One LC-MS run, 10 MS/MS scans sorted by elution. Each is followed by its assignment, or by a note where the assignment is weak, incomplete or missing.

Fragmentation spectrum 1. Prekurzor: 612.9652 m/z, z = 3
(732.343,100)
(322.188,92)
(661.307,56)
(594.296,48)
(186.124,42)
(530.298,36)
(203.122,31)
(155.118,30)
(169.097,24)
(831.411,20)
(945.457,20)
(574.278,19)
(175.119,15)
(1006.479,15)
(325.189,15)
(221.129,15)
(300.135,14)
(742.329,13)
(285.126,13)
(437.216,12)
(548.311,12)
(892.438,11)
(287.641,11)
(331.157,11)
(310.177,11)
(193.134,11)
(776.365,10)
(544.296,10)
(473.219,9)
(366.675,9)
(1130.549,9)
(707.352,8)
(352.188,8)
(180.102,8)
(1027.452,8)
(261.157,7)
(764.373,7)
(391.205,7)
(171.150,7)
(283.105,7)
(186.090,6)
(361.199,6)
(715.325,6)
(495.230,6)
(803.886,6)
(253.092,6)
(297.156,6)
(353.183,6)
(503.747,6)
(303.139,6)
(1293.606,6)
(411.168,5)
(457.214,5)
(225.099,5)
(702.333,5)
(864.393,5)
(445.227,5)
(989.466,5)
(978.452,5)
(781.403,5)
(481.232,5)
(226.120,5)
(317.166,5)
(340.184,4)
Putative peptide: VMK[+57.0215]QYGQNVASHDFR
Estimated confidence: 0.70
Could also be: none found
Peak annotations:
732.34,y6
322.19,y2
661.31,y5
203.12,a2
831.41,y7
945.46,y8
574.28,y4
175.12,y1
1006.48,b8
437.22,y3
892.44,b7
287.64,y4^2
331.16,y5^2
544.30,b4
366.68,y6^2
1130.55,y10
707.35,b5
764.37,b6
186.09,int GQ
715.33,y6-17
495.23,b8-17^2
803.89,y13^2
253.09,int HD
503.75,b8^2
1293.61,y11
225.10,int SH
702.33,y12-18^2
445.23,int MK[+57.0215]Q
989.47,b8-17
317.17,int MK[+57.0215]

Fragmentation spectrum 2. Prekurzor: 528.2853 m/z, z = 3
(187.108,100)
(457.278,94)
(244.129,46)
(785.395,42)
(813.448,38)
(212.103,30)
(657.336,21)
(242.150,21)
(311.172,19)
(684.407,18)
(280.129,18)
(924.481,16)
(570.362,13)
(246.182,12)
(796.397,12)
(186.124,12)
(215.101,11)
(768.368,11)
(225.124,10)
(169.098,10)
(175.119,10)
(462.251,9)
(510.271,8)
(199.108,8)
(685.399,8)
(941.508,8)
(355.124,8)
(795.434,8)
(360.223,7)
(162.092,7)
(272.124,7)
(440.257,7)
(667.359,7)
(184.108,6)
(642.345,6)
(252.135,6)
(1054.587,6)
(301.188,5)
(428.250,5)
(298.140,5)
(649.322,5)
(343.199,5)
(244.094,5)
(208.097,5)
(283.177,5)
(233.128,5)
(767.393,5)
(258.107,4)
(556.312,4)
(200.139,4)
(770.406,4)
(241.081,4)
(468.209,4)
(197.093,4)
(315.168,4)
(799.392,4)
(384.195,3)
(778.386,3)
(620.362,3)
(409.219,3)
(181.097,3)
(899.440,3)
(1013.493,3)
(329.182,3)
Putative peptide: DVEK[+57.0215]LQENLPNVK
Estimated confidence: 0.65
Could also be: none found
Peak annotations:
187.11,a2
457.28,y4
813.45,y7
212.10,int PN
242.15,int LQ
311.17,int PNV
684.41,y6
924.48,y8-17
570.36,y5
246.18,y2
215.10,b2
462.25,y8-18^2
941.51,y8
795.43,y7-18
360.22,y3
184.11,int PN-28
642.35,b5
1054.59,y9
428.25,int EK[+57.0215]L
343.20,y3-17
244.09,int EN
258.11,int QE
556.31,int EK[+57.0215]LQ
770.41,b6
197.09,b2-18
315.17,int EK[+57.0215]
620.36,y10^2
899.44,b7
1013.49,b8

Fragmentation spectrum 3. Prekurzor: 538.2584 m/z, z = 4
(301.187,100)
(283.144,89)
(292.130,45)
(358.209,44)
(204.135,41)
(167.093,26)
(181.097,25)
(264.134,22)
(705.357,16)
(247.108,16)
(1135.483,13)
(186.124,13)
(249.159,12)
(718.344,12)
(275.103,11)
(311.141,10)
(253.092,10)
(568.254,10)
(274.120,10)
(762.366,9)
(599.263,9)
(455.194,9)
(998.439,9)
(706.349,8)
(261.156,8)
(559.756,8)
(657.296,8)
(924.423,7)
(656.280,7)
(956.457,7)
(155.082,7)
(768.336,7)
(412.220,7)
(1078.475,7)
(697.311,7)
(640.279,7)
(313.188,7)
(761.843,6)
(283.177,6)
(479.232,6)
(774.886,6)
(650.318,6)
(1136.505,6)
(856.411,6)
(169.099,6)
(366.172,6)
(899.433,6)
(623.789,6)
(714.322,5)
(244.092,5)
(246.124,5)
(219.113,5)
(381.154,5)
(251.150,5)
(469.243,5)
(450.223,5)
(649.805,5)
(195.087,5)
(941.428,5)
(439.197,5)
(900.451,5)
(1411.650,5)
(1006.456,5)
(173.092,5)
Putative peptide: FYQYIHDQVGH[+57.0215]GAFEPGK
Estimated confidence: 0.55
Could also be: FYQYIHDQVGHGAFE[+57.0215]PGK, 0.05
These differ only in where the modification sits.
Peak annotations, assuming the first:
301.19,y3
283.14,a2
292.13,int YQ
204.14,y2
264.13,int YQ-28
705.36,y7
186.12,y2-18
718.34,y13^2
311.14,b2
253.09,int HD
455.19,int YQY
956.46,y9
155.08,int PG
412.22,y4-18
1078.48,b8-17
283.18,y3-18
479.23,y13^3
774.89,y14^2
856.41,y15^2
899.43,y8
714.32,b11-18^2
244.09,int DQ
219.11,int AF
381.15,int HDQ
251.15,int IH
450.22,y8^2
649.81,y12^2
439.20,b3

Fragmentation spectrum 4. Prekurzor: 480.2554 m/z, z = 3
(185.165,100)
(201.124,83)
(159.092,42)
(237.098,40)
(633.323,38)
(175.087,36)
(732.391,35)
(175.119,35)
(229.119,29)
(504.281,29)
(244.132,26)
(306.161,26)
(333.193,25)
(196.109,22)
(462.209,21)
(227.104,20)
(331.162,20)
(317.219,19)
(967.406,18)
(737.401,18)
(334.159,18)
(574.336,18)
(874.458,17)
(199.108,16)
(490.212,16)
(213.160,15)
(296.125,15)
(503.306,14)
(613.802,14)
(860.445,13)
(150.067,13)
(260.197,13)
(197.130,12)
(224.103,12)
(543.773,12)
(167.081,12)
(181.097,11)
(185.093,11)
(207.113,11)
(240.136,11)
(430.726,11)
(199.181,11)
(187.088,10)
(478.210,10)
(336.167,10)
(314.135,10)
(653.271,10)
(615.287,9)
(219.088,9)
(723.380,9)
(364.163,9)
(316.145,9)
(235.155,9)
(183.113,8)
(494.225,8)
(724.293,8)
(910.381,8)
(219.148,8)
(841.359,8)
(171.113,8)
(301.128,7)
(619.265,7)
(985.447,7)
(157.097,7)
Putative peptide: VIGS[-18.0106]PEHYAWGIK
Estimated confidence: 0.45
Could also be: VIGSPE[-18.0106]HYAWGIK, 0.30
These differ only in where the modification sits.
Peak annotations, assuming the first:
185.17,a2
159.09,immonium W
317.22,y3
737.40,y6
574.34,y5
874.46,y7
213.16,b2
296.13,int S[-18.0106]PE
613.80,y11^2
260.20,y2
224.10,int GS[-18.0106]P
240.14,int IGS[-18.0106]
478.21,int YAWG
364.16,int PEH

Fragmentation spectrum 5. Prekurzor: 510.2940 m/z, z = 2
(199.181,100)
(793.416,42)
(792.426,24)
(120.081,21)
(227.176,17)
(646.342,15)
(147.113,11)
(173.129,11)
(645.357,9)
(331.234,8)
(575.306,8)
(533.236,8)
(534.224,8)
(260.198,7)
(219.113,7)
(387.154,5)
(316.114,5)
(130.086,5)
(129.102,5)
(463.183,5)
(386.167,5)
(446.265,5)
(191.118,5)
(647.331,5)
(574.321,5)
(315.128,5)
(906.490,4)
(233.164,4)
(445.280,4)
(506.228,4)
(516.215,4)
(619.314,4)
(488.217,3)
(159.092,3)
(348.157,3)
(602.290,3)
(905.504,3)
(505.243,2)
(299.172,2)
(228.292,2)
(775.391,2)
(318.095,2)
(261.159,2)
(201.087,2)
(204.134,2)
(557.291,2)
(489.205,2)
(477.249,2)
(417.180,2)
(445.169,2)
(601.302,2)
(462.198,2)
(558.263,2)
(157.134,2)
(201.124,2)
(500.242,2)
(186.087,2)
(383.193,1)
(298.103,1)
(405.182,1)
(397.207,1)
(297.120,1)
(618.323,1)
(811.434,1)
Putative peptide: LIFAEN[+0.9840]AIK
Estimated confidence: 0.98
Could also be: none found
Calculated mass: 1018.5699 Da
Peak annotations:
199.18,a2
793.42,y7
120.08,immonium F
227.18,b2
646.34,y6
147.11,y1
331.23,y3
575.31,y5
260.20,y2
219.11,int FA
387.15,int AEN[+0.9840]A
316.11,int AEN[+0.9840]
130.09,y1-17
129.10,y1-18
463.18,int FAEN[+0.9840]
446.27,y4
191.12,int FA-28
574.32,b5
906.49,y8
233.16,int IF-28
445.28,b4
348.16,int FAE
775.39,y7-18
261.16,int IF
201.09,int AE
557.29,y5-18
298.10,int AEN[+0.9840]-18
397.21,y7^2

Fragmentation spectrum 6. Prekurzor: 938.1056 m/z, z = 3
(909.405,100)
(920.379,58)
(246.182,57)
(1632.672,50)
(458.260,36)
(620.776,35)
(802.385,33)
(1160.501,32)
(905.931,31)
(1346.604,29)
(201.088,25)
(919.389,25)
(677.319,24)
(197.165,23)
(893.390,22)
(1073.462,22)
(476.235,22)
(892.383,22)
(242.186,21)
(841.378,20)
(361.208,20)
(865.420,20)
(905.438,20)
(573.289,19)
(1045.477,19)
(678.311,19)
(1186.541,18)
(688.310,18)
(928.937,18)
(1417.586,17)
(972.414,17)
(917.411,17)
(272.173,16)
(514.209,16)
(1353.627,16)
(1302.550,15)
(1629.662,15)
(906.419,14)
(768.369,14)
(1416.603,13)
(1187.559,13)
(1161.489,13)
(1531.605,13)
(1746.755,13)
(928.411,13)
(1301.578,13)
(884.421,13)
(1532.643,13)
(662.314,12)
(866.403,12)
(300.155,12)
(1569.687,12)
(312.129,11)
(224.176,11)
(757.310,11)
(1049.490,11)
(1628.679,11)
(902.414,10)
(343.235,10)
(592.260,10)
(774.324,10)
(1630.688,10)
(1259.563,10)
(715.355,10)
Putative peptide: AEVYSHVH[+57.0215]MELISVDQDSGAEWPR
Estimated confidence: 0.30
Could also be: AEVYSH[+57.0215]VHMELISVDQDSGAEWPR, 0.20; AEVYSHVHM[+57.0215]ELISVDQDSGAEWPR, 0.15; AEVYSHVHME[+57.0215]LISVDQDSGAEWPR, 0.05
These differ only in where the modification sits.
Peak annotations, assuming the first:
620.78,b10^2
802.39,y7
1160.50,y10
1346.60,y12
201.09,b2
677.32,b11^2
1045.48,y9
917.41,y8
272.17,y2
1353.63,b11
768.37,b7-18
884.42,b15^2
300.16,b3
1049.49,b18^2
1259.56,y11
715.36,y6

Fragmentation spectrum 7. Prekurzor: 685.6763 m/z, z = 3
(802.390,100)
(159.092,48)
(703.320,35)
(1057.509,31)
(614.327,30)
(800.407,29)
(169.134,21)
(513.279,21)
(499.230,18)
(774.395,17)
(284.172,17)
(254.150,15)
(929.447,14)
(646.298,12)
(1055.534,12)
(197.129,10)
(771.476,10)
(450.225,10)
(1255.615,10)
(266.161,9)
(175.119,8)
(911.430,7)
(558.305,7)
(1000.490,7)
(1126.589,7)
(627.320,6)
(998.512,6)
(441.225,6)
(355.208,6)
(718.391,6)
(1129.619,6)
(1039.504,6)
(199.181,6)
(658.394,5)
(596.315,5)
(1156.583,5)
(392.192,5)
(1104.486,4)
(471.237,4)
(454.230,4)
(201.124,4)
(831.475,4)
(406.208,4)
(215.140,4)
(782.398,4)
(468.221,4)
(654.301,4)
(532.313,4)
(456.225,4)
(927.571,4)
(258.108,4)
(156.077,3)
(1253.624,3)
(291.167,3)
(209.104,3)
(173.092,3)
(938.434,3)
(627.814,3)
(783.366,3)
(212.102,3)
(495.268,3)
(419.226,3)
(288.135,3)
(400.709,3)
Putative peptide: [+27.9949]-VAYHFGVPVGAEWTGTAHK
Estimated confidence: 0.90
Could also be: none found
Calculated mass: 2054.0010 Da
Peak annotations:
802.39,b7
159.09,immonium W
703.32,b6
1057.51,y10
614.33,y6
800.41,y7
169.13,int VP-28
513.28,y5
499.23,b4
774.40,a7
284.17,y2
254.15,int GVP
929.45,y8
646.30,b5
1055.53,b10
197.13,int VP
450.23,b8^2
1255.62,b12
266.16,y2-18
911.43,y8-18
1000.49,y9
627.32,y12^2
998.51,b9
441.23,b8-18^2
355.21,y3
1039.50,y10-18
596.32,y6-18
1156.58,y11
392.19,y7-17^2
471.24,a4
454.23,int PVGAE
782.40,y7-18
456.23,y8-18^2
258.11,int GAE
1253.62,y12
209.10,int AH
173.09,int TA
495.27,y5-18
288.14,int WT
400.71,y7^2

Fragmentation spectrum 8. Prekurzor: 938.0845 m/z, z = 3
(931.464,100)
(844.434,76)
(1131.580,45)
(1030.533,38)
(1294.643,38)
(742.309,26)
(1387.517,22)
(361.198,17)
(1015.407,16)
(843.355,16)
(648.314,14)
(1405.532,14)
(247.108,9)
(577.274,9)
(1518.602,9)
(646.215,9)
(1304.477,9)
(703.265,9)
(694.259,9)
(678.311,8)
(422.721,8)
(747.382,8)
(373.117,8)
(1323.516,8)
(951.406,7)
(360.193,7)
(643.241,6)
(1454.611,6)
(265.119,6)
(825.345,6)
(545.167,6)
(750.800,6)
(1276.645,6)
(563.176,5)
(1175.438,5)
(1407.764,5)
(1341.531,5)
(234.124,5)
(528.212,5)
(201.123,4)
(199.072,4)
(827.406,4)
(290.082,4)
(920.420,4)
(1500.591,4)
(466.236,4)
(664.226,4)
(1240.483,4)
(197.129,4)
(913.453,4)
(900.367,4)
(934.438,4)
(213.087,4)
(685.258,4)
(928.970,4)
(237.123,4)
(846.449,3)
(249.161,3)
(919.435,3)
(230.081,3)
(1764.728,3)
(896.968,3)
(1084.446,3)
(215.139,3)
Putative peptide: KM[+15.9949]ETDVTGDC[+57.0215]ETLYTVSPVASEWR plus a sodium ion in place of a proton (+21.982 Da), site not determined
Estimated confidence: 0.90
Could also be: none found
Peak annotations:
931.46,y8
844.43,y7
1131.58,y10
1030.53,y9
1294.64,y11
742.31,b6
1387.52,b12-18
361.20,y2
1015.41,b9
843.36,b7
648.31,y5
1405.53,b12
247.11,int YT-18
577.27,y4
1518.60,b13
1304.48,b11
703.27,b12^2
694.26,b12-18^2
678.31,b6-64
422.72,y7^2
747.38,y6
951.41,b9-64
643.24,b5
1454.61,b13-64
265.12,int YT
825.35,b7-18
750.80,b13-18^2
1276.65,y11-18
1175.44,b10
1341.53,b12-64
528.21,b4
201.12,int VT
827.41,y7-17
290.08,int C[+57.0215]E
1500.59,b13-18
466.24,y8^2
1240.48,b11-64
197.13,int PV
913.45,y8-18
900.37,b8
237.12,int YT-28
1764.73,b15-18
215.14,int TL

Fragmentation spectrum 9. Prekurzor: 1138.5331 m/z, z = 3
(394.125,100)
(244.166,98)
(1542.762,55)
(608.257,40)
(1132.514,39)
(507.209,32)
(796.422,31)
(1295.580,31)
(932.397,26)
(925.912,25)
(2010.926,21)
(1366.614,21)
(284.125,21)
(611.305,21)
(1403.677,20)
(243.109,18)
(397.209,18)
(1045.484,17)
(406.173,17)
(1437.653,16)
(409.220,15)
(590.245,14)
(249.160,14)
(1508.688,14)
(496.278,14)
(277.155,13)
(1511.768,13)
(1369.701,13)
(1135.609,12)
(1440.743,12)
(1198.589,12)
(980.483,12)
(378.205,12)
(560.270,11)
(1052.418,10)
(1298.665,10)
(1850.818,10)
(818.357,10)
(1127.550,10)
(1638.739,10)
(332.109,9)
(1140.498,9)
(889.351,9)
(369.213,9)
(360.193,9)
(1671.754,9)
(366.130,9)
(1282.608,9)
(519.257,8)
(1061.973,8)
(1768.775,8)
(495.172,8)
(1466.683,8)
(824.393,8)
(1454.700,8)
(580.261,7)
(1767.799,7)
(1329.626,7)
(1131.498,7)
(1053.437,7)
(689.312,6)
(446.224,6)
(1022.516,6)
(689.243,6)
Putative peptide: DDYLTPEGLVDK[+57.0215]PELYAAAYSLNEENSDPK
Estimated confidence: 0.45
Could also be: DDYLTPE[+57.0215]GLVDKPELYAAAYSLNEENSDPK, 0.10; DDYLTPEGLVDKPE[+57.0215]LYAAAYSLNEENSDPK, 0.05
These differ only in where the modification sits.
Peak annotations, assuming the first:
394.13,b3
244.17,y2
608.26,b5
1132.51,y10
507.21,b4
1295.58,y11
932.40,y8
2010.93,y18
1366.61,y12
284.13,int PEG
611.31,int PEGLVD
1403.68,b12
397.21,int PEGL
1045.48,y9
1437.65,y13
590.25,b5-18
249.16,int YL-28
1508.69,y14
496.28,int PEGLV
277.16,int YL
378.21,int YLT
560.27,y5
818.36,y7
360.19,int YLT-18
1671.75,y15
366.13,a3
580.26,a5
1767.80,y16-17
689.31,y6
446.22,y4

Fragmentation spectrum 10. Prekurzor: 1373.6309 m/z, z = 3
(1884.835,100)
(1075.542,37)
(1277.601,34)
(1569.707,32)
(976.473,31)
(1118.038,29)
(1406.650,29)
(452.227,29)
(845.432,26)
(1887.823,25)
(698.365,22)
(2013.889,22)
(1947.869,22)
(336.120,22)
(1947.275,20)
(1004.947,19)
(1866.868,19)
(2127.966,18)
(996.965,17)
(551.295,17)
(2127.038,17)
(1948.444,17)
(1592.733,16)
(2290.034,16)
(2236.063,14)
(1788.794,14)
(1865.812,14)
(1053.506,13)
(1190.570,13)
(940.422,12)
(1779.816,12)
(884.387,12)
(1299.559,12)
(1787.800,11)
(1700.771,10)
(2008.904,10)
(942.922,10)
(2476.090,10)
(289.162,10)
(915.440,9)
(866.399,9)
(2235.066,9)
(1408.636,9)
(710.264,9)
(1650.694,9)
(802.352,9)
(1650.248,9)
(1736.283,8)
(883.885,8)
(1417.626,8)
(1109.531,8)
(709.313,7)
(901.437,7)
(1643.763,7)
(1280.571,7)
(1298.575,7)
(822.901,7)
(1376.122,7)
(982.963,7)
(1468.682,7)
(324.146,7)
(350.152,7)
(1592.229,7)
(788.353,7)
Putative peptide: IIYGDSTADTFK[+57.0215]HHWYLEPSMYESDVMFFVYNR
Estimated confidence: 0.30
Could also be: IIYGDSTADTFKHH[+57.0215]WYLEPSMYESDVMFFVYNR, 0.20; IIYGDSTADTFKH[+57.0215]HWYLEPSMYESDVMFFVYNR, 0.20
These differ only in where the modification sits.
Peak annotations, assuming the first:
1884.84,y15
1075.54,y8
1277.60,y10
1569.71,y12
976.47,y7
1118.04,b18^2
1406.65,y11
452.23,y3
845.43,y6
698.37,y5
2013.89,y16
336.12,int YGD
996.97,b16^2
551.30,y4
1592.73,y24^2 iso1
2290.03,y18
2236.06,b18 iso1
1788.79,y14 iso1
1053.51,b17^2
1190.57,y9
1787.80,y14
1700.77,y13
942.92,y15^2
2476.09,y19
289.16,y2
915.44,b15^2
2235.07,b18
1109.53,b18-17^2
1643.76,b14
1298.58,y20-17^2
324.15,int HW
350.15,int WY
1592.23,y24^2

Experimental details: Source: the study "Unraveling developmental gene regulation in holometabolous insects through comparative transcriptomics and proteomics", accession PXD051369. Material from Bombyx mori was analysed. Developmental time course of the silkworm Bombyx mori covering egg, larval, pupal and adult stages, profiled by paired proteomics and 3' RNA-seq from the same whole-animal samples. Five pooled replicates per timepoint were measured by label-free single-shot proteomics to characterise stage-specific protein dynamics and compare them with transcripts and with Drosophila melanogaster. Experimental condition: material: whole animal; time: egg, freshly laid (white); stage: egg. Protein digestion was performed with trypsin. Spectra from Orbitrap Exploris 480, fragmentation method HCD.